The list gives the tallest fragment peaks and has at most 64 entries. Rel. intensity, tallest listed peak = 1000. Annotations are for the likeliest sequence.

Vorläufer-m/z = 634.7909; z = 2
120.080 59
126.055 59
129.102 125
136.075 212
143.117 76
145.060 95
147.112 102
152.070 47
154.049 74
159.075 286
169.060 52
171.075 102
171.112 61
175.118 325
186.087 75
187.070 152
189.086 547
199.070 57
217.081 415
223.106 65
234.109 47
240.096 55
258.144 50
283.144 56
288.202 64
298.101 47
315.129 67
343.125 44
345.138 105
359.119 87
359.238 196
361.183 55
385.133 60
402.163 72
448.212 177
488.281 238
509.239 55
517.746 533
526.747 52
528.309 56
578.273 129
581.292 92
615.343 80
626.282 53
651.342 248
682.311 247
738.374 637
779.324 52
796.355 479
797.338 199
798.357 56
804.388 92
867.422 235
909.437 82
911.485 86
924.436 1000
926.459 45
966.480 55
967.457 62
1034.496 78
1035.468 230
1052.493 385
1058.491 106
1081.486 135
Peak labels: 136.08 is immonium Y; 159.08 is int. GE-CO; 169.06 is int. GE-H2O; 175.12 is y1; 186.09 is int. QG; 187.07 is int. GE; 189.09 is a2; 199.07 is b2-H2O; 217.08 is b2; 288.20 is y2; 315.13 is int. EQG; 345.14 is b3; 359.24 is y3; 385.13 is b4-NH3; 402.16 is b4; 488.28 is y4; 517.75 is y9-H2O++; 526.75 is y9++; 651.34 is y5; 738.37 is y6; 867.42 is y7; 924.44 is y8; 1035.47 is y9-NH3; 1052.49 is y9
Plausible peptides: {"SEQGESYEALR": "99%"}
Theoretical neutral mass: 1267.5681 Da; Precursor mass error: -0.6 ppm; Cleavages seen: 9 of 10; Protein: HoloCentric chromosome binding Protein (hcp-1, O76447); Location: 975-985; Observed mass: 1267.567 Da

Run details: This sample is of Caenorhabditis elegans origin. Recorded for this sample: material: embryos; treatment: heat stress (26 °C); extract: GFP-Trap immunoprecipitation. Digestion enzyme: trypsin. Measured on Orbitrap Exploris 480 (HCD).